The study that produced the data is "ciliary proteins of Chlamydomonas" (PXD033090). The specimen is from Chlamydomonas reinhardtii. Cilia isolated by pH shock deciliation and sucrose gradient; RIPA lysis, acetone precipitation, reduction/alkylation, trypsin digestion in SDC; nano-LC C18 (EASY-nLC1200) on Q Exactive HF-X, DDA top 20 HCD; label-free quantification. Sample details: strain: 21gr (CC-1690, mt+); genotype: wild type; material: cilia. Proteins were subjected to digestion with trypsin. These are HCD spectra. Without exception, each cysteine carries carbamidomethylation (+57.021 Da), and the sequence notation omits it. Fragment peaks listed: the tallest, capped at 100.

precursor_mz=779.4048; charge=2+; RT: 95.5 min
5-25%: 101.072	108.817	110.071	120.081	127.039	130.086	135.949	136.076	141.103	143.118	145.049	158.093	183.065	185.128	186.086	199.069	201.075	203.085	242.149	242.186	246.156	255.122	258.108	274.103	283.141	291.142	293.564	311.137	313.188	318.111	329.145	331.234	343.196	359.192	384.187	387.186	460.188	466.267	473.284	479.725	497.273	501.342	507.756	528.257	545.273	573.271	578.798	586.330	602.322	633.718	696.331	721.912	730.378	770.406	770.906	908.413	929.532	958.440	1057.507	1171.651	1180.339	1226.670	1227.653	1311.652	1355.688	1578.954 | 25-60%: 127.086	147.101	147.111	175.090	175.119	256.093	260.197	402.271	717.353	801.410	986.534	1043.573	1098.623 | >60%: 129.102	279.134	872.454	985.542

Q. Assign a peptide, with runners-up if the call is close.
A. AMEGALLAAQEQVAR (99%)

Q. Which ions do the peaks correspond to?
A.
175.119: y1
246.156: y2
473.284: y4
602.322: y5
730.378: y6
801.410: y7
872.454: y8
985.542: y9
1098.623: y10
1226.670: y12
203.085: b2
460.188: b5
573.271: b6
158.093: y1-NH3
175.090: a2
545.273: a6
770.406: precursor-H2O(2+)
770.906: precursor-NH3(2+)
242.149: GAL internal
258.108: EGA internal
311.137: AQE-H2O internal
318.111: MEG internal
329.145: AQE internal
101.072: imm. Q
Probable co-eluting peptide: DTGLKNEEAVVAALK/2 at m/z 779.43, with y2 260.197, b3 274.103, y3 331.234, b4 387.186, y4 402.271, y5 501.342, y9 929.532, y10 1043.573